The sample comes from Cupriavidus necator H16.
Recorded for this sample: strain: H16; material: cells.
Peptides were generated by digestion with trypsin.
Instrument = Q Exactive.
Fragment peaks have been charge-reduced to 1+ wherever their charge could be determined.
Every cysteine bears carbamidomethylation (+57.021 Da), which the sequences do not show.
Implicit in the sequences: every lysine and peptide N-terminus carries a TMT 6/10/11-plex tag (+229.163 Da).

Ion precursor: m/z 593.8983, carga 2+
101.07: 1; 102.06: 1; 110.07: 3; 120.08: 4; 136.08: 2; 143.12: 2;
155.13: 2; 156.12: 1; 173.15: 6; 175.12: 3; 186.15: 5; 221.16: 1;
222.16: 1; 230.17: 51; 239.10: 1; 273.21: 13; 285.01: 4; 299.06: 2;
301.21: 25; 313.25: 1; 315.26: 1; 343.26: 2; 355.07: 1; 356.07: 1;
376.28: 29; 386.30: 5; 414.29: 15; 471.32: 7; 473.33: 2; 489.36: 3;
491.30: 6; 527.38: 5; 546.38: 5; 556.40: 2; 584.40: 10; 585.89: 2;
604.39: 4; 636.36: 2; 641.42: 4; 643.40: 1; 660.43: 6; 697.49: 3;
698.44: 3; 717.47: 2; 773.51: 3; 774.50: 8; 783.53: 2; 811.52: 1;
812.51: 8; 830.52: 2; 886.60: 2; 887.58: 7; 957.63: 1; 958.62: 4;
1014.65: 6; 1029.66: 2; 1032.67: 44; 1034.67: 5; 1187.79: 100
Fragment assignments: y1 +K = 376.28, y2 +L = 489.36, y3 +G = 546.38, y4 +N = 660.43, y5 +I = 773.51, y6 +I = 886.60, b1 +A = 301.21, b2 +I = 414.29, b3 +I = 527.38, b4 +N = 641.42, b5 +G = 698.44, b6 +L = 811.52, y4-NH3 = 643.40, a1 = 273.21, a2 = 386.30, a6 = 783.53, cleaved tag = 230.17
Suggested sequence: AIINGLK
Certainty: about even, 50%
Other contenders: ALLNGLK (about even, 50%)
Measured neutral mass: 1185.782 Da